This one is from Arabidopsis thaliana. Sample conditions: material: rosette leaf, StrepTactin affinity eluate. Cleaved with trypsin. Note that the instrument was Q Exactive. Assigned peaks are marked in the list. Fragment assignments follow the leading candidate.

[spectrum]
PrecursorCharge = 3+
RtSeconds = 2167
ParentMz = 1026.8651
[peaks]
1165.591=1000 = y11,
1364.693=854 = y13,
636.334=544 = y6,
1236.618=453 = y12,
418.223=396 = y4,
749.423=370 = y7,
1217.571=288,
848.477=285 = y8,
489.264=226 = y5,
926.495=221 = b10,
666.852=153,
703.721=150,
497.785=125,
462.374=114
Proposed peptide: VVSVGDGIAQVYGLNEIQAGEMVLFAN[Deamidated]GVK
Assignment confidence: 85%
Alternatives: none close
Modified residues: deamidation on N27
Monoisotopic mass: 3077.5743 Da
Mass error: -0.3 ppm
Explained intensity: 84%
Measured neutral mass: 3077.573 Da
Order not shown by the fragments: V1-Q10, V11-I17, G20-M22, N27-K30